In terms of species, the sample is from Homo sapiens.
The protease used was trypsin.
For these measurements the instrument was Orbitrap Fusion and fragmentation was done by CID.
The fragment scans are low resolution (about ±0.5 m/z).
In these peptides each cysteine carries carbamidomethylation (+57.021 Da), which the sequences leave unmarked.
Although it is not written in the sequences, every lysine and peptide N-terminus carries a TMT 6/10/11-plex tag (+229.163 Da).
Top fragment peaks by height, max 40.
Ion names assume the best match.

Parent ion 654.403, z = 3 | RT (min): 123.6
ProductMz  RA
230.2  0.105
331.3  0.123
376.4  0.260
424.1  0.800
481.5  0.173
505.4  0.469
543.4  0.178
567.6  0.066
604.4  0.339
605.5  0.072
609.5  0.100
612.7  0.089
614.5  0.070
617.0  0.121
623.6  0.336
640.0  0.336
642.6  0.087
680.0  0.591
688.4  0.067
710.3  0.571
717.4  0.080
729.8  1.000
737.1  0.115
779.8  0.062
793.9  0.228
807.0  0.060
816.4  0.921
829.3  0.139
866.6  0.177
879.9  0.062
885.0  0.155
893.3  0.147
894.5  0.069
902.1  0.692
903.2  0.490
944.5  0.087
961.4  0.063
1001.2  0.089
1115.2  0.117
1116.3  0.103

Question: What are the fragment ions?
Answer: b1 (331.3), y1 (376.4), y3 2+ (424.1), y4 2+ (481.5), b3 (543.4), a4 (614.5), y7 2+ (617.0), b4 (642.6), y9 2+ (710.3), b10 2+ (737.1), b11 2+ (793.9), y11-H2O 2+ (807.0), b6 or y11 2+ (816.4)

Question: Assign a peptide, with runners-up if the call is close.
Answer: {"TPDVSSALDKLK": "99%"}

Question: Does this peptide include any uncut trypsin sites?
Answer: Yes, 1; the enzyme did not cut after K10.

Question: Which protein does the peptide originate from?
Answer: Apolipoprotein C-I (APOC1, P02654), residues 27 to 38.